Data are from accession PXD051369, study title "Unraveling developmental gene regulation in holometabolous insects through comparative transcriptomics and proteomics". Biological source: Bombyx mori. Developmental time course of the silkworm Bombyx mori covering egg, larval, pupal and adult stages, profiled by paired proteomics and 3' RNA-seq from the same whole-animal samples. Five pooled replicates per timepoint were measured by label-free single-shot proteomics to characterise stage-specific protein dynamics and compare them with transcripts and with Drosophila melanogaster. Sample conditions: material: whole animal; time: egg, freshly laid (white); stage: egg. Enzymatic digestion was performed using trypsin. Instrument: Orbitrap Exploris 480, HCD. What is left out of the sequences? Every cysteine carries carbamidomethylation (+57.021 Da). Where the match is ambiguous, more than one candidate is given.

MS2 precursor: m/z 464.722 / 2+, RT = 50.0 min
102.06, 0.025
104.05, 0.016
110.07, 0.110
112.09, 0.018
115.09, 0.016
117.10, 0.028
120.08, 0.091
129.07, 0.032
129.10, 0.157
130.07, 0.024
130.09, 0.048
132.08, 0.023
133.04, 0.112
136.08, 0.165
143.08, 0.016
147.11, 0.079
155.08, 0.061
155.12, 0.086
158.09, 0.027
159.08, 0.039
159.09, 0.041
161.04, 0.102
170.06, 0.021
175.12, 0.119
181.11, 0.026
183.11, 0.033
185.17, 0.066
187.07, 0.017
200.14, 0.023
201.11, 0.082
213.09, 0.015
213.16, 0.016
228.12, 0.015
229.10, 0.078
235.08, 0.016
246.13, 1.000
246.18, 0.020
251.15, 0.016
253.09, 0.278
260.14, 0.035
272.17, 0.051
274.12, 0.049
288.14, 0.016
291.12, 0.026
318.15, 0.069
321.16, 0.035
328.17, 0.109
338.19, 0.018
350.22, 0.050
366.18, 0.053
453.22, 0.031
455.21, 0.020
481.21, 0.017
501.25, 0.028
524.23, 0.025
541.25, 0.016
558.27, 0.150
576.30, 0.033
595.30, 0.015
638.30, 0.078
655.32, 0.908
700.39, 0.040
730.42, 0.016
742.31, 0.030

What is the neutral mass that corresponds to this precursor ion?
In daltons, 927.429, from (m/z − 1.00728) × 2.

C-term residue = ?
Arginine, symbol R.

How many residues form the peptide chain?
7 residues.

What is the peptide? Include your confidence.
{"CIPGYYR": "very strong"}

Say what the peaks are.
ion	m/z
a2	246.13
y5	655.32
immonium Y	136.08
y4	558.27
y1	175.12
a1	133.04
y5 2+	328.17
y5-NH3	638.30
internal PGY	318.15
internal PG	155.08
b2	274.12
y2-NH3	321.16
y3	501.25
y1-NH3	158.09
immonium R-NH3	112.09
y2	338.19
internal PGYY	481.21
y4-NH3	541.25

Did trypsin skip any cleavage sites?
The peptide contains none.

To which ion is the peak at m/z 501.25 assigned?
Peak m/z 501.25 -> y3: the last 3 residues (YYR), charge 1+.